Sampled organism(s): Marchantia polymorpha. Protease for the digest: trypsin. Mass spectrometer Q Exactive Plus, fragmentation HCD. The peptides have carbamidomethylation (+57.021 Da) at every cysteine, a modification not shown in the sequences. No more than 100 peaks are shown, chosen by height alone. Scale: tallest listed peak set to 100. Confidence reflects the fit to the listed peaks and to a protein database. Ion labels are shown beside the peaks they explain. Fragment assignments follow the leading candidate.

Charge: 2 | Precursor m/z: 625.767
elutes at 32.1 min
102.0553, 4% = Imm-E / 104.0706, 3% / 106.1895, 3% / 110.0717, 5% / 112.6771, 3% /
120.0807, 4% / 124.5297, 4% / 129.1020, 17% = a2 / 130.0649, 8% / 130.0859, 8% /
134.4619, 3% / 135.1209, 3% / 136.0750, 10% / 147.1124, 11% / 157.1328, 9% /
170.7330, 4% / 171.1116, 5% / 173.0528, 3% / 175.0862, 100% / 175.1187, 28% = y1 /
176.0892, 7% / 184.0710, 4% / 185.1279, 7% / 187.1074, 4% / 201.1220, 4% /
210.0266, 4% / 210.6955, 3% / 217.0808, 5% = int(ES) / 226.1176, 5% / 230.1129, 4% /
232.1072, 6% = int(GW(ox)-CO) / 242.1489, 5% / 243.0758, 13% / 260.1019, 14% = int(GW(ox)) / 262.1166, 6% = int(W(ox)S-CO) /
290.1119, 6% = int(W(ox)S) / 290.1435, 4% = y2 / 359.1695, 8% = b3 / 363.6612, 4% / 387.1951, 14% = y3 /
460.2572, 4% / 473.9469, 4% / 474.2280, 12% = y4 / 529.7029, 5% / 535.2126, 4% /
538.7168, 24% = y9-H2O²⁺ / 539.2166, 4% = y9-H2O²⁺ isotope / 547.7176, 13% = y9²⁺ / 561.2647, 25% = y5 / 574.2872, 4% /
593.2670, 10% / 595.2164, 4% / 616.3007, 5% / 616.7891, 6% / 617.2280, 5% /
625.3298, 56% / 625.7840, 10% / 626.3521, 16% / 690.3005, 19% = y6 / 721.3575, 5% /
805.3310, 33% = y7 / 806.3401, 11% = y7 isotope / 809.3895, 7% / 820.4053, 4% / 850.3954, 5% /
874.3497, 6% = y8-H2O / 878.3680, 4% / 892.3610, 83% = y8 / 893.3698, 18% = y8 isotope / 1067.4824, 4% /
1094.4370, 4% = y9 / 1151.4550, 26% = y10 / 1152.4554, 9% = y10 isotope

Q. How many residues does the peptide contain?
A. The peptide has 11 residues.

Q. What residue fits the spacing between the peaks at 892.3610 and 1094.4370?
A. The gap amounts to 202.0760; the matching residue is tryptophan (W) with oxidation at residue mass 202.0742.

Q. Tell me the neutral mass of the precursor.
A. In daltons, 1249.519, from (m/z − 1.00728) × 2.

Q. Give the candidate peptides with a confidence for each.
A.
* VGW(ox)SDESSPDR [90%]

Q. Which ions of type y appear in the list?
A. y1, y2, y3, y4, y5, y6, y7, y8, y9 and y10.